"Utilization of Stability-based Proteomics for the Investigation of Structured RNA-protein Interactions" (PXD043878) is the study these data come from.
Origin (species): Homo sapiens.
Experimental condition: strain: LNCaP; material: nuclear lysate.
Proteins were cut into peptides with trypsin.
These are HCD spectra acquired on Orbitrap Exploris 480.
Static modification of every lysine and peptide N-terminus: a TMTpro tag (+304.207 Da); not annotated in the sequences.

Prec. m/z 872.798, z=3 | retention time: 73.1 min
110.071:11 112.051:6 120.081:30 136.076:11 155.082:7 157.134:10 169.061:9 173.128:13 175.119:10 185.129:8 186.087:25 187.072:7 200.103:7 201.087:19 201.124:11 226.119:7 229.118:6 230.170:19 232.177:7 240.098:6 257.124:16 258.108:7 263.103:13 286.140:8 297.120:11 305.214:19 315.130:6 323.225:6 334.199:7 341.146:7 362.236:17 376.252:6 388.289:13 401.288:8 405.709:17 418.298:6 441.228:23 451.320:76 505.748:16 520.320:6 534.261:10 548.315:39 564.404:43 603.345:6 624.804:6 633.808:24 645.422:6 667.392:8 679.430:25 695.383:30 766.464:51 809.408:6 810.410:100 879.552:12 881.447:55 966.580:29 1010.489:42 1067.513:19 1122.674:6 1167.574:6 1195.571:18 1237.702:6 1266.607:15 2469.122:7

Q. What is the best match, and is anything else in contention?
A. GWFDAEGQALDGVSISDLK
Reliability: near certain, 99%

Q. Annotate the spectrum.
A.
451.320 y1
564.404 y2
679.430 y3
766.464 y4
879.552 y5
966.580 y6
1122.674 y8
1237.702 y9
362.236 b1
548.315 b2
695.383 b3
810.410 b4
881.447 b5
1010.489 b6
1067.513 b7
1195.571 b8
1266.607 b9
520.320 a2
667.392 a3
1167.574 a8
157.134 int. AL-CO
173.128 int. SI-CO
185.129 int. AL
186.087 int. GQ
187.072 int. DA
200.103 int. QA
201.087 int. AE
201.124 int. SI
229.118 int. LD
240.098 int. AEG-H2O
257.124 int. GQA
258.108 int. AEG
263.103 int. FD
286.140 int. LDG
297.120 int. EGQ-H2O
315.130 int. EGQ
120.081 immonium F
305.214 cleaved tag

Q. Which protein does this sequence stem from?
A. Replication protein A 70 kDa DNA-binding subunit (RPA1, P27694), residues 413 to 431.